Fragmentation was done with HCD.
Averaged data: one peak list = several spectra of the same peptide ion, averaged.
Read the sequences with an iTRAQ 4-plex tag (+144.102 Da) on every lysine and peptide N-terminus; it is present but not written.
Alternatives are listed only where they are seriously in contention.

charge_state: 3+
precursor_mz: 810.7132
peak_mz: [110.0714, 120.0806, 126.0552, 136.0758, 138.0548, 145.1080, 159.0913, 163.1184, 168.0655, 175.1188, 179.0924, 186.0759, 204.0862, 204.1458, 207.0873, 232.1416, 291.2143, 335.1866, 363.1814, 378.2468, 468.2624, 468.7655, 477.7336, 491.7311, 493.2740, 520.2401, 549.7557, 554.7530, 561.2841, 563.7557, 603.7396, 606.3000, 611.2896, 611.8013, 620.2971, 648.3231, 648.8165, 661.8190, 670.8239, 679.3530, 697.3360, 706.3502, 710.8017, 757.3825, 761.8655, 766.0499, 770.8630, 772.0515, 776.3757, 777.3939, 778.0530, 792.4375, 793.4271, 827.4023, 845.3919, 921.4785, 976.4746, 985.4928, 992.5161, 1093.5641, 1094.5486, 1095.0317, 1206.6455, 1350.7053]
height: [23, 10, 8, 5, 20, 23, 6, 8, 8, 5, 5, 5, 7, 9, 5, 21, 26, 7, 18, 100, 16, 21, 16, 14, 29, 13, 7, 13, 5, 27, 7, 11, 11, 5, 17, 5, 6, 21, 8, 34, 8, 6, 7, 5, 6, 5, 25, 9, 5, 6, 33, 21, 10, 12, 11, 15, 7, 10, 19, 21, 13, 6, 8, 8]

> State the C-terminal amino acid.
Lysine (K)

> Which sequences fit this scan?
* SMPTSQS(ph)HGSLTAELWDSK	very strong

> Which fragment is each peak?
291.2143 y_1, 378.2468 y_2, 493.2740 y_3, 679.3530 y_4, 792.4375 y_5, 921.4785 y_6, 992.5161 y_7, 1093.5641 y_8, 1206.6455 y_9, 1350.7053 y_11, 232.1416 b_1, 363.1814 b_2, 561.2841 b_4, 776.3757 b_6, 985.4928 y_17-H3PO4^2, 845.3919 b_7-H3PO4, 491.7311 b_8-H3PO4^2, 520.2401 b_9-H3PO4^2, 563.7557 b_10-H3PO4^2, 603.7396 b_10-H2O^2, 620.2971 b_11-H3PO4^2, 670.8239 b_12-H3PO4^2, 710.8017 b_12-H2O^2, 770.8630 b_14-H3PO4^2, 827.4023 b_15-H3PO4^2, 204.1458 a_1, 335.1866 a_2, 778.0530 p-H3PO4^3, 110.0714 H immonium, 159.0913 W immonium, 145.1080 cleaved tag